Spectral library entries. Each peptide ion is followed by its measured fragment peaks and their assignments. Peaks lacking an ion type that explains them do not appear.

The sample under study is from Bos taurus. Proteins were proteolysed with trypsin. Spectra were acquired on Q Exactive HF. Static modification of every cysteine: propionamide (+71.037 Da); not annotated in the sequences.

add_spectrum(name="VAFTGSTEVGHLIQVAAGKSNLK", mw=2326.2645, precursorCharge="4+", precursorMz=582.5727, data={171.112: (98.4, "b2"), 394.735: (30.2, "y8^2"), 461.264: (22.8, "y4"), 637.021: (30.4, "y19^3"), 646.393: (46.5, "y6"), 670.703: (40.0, "y20^3"), 717.425: (86.8, "y7"), 767.958: (31.9, "y15^2"), 788.462: (83.5, "y8"), 832.474: (25.8, "y16^2"), 882.998: (28.8, "y17^2"), 887.524: (42.9, "y9"), 946.513: (36.2, "y19-17^2"), 955.031: (100.0, "y19^2"), 1005.549: (61.0, "y20^2"), 1128.669: (32.9, "y11")})
Confidence: confident, 99%

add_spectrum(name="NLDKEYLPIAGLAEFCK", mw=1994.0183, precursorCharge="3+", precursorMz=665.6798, data={183.149: (77.4, "internal LP-28"), 211.143: (27.1, "internal LP"), 228.134: (22.0, "b2"), 321.158: (35.2, "y2"), 468.225: (37.0, "y3"), 487.251: (33.5, "b8^2"), 560.302: (25.6, "y10^2"), 668.306: (60.9, "y5"), 838.408: (88.9, "y7"), 876.446: (79.2, "b7"), 909.442: (100.0, "y8"), 1119.592: (27.7, "y10")})
Confidence: confident, 99%

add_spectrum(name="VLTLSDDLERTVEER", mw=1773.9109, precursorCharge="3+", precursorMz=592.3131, data={175.119: (36.6, "y1"), 185.165: (60.3, "a2"), 213.160: (16.9, "b2"), 304.162: (21.4, "y2"), 314.207: (8.8, "b3"), 516.276: (9.9, "y8^2"), 631.307: (9.5, "y10^2"), 674.824: (40.4, "y11^2"), 731.364: (18.9, "y12^2"), 781.888: (100.0, "y13^2"), 829.417: (7.9, "y14-18^2"), 838.426: (22.2, "y14^2")})
Confidence: confident, 99%